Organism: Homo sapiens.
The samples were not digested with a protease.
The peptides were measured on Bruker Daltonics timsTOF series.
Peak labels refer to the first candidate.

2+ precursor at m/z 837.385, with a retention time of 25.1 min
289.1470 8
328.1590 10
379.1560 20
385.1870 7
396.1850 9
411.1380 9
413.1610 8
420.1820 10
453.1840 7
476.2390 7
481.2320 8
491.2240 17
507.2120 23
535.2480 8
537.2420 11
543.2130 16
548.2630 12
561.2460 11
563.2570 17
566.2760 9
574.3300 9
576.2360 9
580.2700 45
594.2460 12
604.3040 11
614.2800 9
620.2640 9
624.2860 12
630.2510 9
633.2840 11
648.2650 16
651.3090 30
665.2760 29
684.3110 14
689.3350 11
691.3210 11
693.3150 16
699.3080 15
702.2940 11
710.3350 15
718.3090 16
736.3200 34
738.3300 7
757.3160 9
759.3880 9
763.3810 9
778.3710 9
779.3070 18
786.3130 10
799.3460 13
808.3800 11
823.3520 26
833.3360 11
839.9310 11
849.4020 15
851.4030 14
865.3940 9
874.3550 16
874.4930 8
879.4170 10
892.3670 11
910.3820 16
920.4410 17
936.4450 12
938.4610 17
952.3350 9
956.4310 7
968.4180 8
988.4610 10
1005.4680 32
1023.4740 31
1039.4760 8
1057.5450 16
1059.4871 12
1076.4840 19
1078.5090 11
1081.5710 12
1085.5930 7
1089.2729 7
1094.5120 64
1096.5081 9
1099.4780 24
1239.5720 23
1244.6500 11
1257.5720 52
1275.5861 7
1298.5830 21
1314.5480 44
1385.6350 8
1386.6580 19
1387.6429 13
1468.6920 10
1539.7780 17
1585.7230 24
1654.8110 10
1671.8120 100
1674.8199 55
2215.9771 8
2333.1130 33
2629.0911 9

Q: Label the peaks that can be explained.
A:
* 289.1470 = y_3
* 328.1590 = internal GAQA
* 379.1560 = b_4
* 420.1820 = internal YGAQ
* 507.2120 = b_5
* 563.2570 = y_6-NH3
* 576.2360 = b_6-H2O
* 580.2700 = y_6
* 594.2460 = b_6
* 648.2650 = b_7-NH3
* 651.3090 = y_7
* 665.2760 = b_7
* 718.3090 = b_8-H2O
* 736.3200 = b_8
* 823.3520 = b_9
* 851.4030 = y_9
* 892.3670 = b_10-H2O
* 910.3820 = b_10
* 920.4410 = y_10-H2O
* 938.4610 = y_10
* 1005.4680 = b_11-H2O
* 1023.4740 = b_11
* 1076.4840 = b_12-H2O
* 1094.5120 = b_12
* 1239.5720 = b_13-H2O
* 1257.5720 = b_13
* 1314.5480 = b_14
* 1385.6350 = b_15

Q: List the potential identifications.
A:
1) SYGAQSAASSLAYGAQAA (99%)

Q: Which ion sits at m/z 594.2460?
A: m/z 594.2460 is labelled b_6, which refers to the first 6 residues (SYGAQS), charge 1+.